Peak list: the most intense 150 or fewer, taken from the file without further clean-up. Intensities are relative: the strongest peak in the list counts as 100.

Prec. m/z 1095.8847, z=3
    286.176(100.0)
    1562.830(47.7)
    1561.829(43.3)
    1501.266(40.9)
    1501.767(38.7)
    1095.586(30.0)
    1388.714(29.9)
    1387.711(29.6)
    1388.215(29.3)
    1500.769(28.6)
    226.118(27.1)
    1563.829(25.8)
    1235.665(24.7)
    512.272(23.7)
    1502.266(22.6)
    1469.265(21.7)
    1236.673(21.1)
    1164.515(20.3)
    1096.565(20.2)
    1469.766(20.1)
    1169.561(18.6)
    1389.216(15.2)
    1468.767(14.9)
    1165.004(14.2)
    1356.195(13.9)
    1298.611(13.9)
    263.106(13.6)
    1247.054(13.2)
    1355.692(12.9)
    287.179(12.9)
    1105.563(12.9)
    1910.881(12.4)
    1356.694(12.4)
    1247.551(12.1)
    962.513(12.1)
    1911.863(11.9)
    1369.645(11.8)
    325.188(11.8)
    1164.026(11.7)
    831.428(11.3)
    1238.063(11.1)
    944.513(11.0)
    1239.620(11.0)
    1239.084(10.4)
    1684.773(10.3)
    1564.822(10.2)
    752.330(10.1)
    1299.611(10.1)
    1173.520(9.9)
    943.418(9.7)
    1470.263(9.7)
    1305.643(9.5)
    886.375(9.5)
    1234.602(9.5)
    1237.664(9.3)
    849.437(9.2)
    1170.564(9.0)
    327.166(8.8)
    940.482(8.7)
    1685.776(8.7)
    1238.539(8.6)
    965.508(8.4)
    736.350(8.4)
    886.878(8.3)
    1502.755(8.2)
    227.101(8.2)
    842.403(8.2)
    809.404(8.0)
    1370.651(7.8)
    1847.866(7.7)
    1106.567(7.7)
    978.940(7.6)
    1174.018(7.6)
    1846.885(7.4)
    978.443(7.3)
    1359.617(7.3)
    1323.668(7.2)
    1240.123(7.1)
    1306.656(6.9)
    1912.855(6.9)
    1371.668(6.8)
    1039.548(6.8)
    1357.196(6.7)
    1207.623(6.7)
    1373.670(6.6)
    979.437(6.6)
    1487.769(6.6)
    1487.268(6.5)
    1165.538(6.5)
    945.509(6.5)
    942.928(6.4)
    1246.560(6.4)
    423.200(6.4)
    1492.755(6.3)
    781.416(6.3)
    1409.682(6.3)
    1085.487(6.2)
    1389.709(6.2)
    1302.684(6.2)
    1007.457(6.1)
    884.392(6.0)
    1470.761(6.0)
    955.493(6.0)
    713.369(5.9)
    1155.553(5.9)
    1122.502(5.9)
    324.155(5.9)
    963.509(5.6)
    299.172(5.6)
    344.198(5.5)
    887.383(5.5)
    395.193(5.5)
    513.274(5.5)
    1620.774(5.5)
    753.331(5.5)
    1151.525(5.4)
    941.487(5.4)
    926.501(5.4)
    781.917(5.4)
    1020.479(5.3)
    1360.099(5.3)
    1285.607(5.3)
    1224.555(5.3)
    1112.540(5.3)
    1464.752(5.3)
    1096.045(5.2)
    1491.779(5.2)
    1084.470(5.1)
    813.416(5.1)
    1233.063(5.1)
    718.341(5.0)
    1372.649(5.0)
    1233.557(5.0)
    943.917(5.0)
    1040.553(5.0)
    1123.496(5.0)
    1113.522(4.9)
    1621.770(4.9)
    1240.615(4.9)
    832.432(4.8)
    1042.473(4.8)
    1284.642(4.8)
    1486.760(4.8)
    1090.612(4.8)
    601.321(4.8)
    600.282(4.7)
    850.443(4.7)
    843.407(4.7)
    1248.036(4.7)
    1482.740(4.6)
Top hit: FTLSATDLLKPDC[+57.0215]VLELAEGM[+15.9949]RPAEPEPAV
Confidence: confident, 99%
Chemical formula: C144H233N35O48S2
Calculated monoisotopic mass: 3284.6309 Da
Intensity explained: 30%
Precursor neutral mass: 3284.632 Da
Specificity: one end was not made by the enzyme
Residues the ladder does not order: F1-D7, P11-D12, C13-E16, P23-E25, P26-E27, P28-V30
Fragment annotation: 286.176 y3, 512.272 y5, 809.404 y8, 965.508 y9, 1112.540 y10, 1169.561 y11, 1298.611 y12, 1369.645 y13, 1482.740 y14, 736.350 b7, 849.437 b8, 962.513 b9, 1090.612 b10, 1302.684 b12, 1387.711 b25^2+, 1105.563 y11-CH4SO, 1234.602 y12-CH4SO, 1305.643 y13-CH4SO, 344.198 b3-H2O, 718.341 b7-H2O, 831.428 b8-H2O, 944.513 b9-H2O, 324.155 internal-PEP, 395.193 internal-PAEP, 287.179 y3 iso1, 513.274 y5 iso1, 832.432 b8-H2O iso1, 850.443 b8 iso1, 945.509 b9-H2O iso1, 963.509 b9 iso1, 1106.567 y11-CH4SO iso1, 1170.564 y11 iso1, 1299.611 y12 iso1, 1306.656 y13-CH4SO iso1, 1370.651 y13 iso1, 1388.215 b25^2+ iso1, 1388.714 b25^2+ iso2, 1389.216 b25^2+ iso3

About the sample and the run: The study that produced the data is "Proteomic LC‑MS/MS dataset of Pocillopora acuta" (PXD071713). The sample is from Pocillopora acuta. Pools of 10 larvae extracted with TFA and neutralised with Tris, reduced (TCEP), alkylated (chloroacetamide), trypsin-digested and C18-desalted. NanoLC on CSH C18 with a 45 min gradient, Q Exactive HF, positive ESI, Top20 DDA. Experimental condition: material: whole larvae (pool of 10); time: planula larva. For digestion, trypsin was used. Data were collected with HCD fragmentation on Q Exactive HF.